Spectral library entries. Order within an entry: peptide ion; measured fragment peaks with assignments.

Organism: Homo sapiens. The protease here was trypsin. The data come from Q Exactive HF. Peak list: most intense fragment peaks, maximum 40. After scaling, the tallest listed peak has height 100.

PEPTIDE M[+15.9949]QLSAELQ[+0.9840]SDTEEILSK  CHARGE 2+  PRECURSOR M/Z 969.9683
(276.1004, 100) [b2]; (389.1838, 77) [b3]; (1550.7585, 68) [y14]
(165.0685, 68); (906.4583, 48); (1263.6516, 43) [y11]
(136.0752, 43); (129.1020, 40) [y1-H2O]; (147.1126, 39) [y1]
(215.1387, 38); (1022.5096, 38); (234.1450, 36) [y2]
(187.1437, 36); (175.1193, 35); (1392.6796, 34) [y12]
(120.0802, 32); (246.1550, 30); (242.1493, 29) [internal QL]
(1262.6279, 29); (1663.8467, 28) [y15]; (259.0725, 27) [b2-NH3]
(938.4332, 27); (325.1853, 27); (1150.5681, 26) [y10]
(1463.7258, 25) [y13]; (952.4794, 24); (1483.6963, 24)
(871.4176, 23); (1009.5112, 23); (1021.5043, 22) [y9]
(768.3788, 22); (1149.5624, 22); (942.4698, 22)
(130.0855, 21) [y1-NH3]; (962.4866, 21); (212.1012, 21)
(303.1107, 20); (1695.8597, 20); (347.2340, 20) [y3]
(201.1234, 20) [internal LS]
Probability correct: 0.90